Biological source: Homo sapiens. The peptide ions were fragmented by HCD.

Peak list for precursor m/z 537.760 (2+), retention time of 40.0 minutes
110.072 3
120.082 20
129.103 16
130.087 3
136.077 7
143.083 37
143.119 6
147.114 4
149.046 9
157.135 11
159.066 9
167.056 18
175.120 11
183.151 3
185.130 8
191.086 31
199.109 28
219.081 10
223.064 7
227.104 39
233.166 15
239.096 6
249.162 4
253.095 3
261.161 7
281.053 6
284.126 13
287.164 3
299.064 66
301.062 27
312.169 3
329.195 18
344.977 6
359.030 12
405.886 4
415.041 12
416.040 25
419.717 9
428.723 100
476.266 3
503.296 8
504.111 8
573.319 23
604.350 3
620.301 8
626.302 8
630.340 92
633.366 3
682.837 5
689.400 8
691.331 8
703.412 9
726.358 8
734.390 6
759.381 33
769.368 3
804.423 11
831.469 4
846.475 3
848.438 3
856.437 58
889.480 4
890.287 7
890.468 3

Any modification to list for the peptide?
Modifications to report: none.

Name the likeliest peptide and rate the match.
SMPEGPFPGR 99%

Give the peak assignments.
imm. F (120.082); y1 (175.120); a2 (191.086); internal PE-CO (199.109); b2 (219.081); internal PE (227.104); internal PEG (284.126); y5^2 (287.164); y3-NH3 (312.169); y3 (329.195); y8-H2O^2 (419.717); y8^2 (428.723); y4 (476.266); y5 (573.319); y6 (630.340); y7 (759.381); y8 (856.437)

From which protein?
Protocadherin beta-16 (PCDHB16, Q9NRJ7), residues 726 to 735.